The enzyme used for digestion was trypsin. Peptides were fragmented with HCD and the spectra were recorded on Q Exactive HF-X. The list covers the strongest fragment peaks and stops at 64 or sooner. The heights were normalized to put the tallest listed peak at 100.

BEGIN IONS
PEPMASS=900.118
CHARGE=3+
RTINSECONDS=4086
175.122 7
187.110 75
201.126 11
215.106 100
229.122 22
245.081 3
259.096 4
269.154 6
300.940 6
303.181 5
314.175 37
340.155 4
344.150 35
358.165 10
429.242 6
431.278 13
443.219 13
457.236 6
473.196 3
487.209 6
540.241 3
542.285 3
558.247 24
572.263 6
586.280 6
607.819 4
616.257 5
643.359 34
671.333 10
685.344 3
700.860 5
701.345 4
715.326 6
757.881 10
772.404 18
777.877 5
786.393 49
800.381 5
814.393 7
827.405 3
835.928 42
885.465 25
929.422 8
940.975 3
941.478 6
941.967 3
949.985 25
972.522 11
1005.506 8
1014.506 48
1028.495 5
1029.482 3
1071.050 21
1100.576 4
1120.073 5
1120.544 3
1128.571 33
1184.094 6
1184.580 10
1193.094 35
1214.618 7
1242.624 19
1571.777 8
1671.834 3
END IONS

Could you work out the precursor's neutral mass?
Taking the proton mass 1.00728 off the m/z and then multiplying by 3 gives 2697.332 Da.

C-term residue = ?
Arginine [R].

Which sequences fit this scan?
1) DVVEDIEEVVGNWNQSIEPDKQR | 99%

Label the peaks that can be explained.
m/z 215.106: b2
m/z 187.110: a2
m/z 786.393: y13^2+
m/z 1014.506: y17^2+
m/z 835.928: y14^2+
m/z 314.175: b3
m/z 344.150: int(VED)
m/z 1193.094: y20^2+
m/z 643.359: y5
m/z 1128.571: y19^2+
m/z 885.465: y15^2+
m/z 949.985: y16^2+
m/z 558.247: b5
m/z 229.122: int(VE)
m/z 1071.050: y18^2+
m/z 1242.624: y21^2+
m/z 772.404: y6
m/z 443.219: b4
m/z 431.278: y3
m/z 201.126: int(SI)
m/z 972.522: y8
m/z 757.881: y12^2+
m/z 1184.580: b11
m/z 671.333: b6
m/z 358.165: int(EDI)
m/z 929.422: b8
m/z 1005.506: y17-H2O^2+
m/z 1571.777: y13
m/z 1214.618: y10
m/z 175.122: y1
m/z 487.209: int(EDIE)
m/z 941.478: y16-NH3^2+
m/z 457.236: int(VEDI)
m/z 700.860: y11^2+
m/z 800.381: b7
m/z 303.181: y2
m/z 1028.495: b9
m/z 777.877: y13-NH3^2+
m/z 1100.576: y9
m/z 607.819: y10^2+
m/z 259.096: int(EE)
m/z 340.155: int(EDI-H2O)
m/z 245.081: int(ED)
m/z 827.405: y14-NH3^2+
m/z 940.975: y16-H2O^2+
m/z 540.241: b5-H2O
m/z 542.285: y9-NH3^2+

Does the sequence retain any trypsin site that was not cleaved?
1 found, after K21.

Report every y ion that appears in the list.
y1, y2, y3, y5, y6, y8, y9, y10, y11, y12, y13, y14, y15, y16, y17, y18, y19, y20 and y21.